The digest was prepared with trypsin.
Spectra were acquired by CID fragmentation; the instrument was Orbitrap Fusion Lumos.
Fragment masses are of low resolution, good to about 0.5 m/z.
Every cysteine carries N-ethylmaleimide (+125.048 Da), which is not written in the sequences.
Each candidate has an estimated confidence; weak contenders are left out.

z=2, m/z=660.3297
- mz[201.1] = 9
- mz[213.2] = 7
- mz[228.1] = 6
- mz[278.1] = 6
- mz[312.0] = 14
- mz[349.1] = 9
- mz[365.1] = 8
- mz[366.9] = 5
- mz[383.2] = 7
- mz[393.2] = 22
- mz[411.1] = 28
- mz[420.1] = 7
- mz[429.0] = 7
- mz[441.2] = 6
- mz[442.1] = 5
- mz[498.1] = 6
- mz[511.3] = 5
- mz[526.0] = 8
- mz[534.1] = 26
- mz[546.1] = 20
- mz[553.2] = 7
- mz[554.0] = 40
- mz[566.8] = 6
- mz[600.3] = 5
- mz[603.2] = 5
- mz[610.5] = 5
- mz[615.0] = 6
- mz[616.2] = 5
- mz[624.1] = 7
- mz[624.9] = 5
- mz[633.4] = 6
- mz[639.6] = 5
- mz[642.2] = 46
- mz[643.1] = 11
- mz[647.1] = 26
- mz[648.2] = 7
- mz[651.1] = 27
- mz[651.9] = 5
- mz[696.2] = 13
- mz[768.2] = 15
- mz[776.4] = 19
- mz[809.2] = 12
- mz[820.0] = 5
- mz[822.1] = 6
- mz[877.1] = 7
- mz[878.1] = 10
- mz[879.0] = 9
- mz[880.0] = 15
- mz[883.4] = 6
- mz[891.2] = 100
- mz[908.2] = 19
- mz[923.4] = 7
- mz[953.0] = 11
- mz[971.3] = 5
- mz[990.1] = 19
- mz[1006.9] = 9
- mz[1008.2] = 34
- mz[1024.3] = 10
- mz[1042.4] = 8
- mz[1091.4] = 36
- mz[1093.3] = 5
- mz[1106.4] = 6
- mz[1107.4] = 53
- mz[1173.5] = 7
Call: EVTVDEINAAMK
Probability: 0.99
Mods: none
Chemical formula: C55H94N14O21S
Share of listed intensity explained: 40%
Bond coverage: 7 of 11
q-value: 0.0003
Order not fixed by the main ion series: E1-V2, T3-V4, D5-E6, M11-K12
Fragment matches: 349.1 y3; 420.1 y4; 534.1 y5; 647.1 y6; 891.2 y8; 1091.4 y10; 546.1 y10 2+; 429.0 b4; 971.3 b9; 1042.4 b10; 312.0 b3-H2O; 411.1 b4-H2O; 526.0 b5-H2O; 768.2 b7-H2O; 1024.3 b10-H2O; 651.1 prec-H2O 2+; 648.2 y6 isotope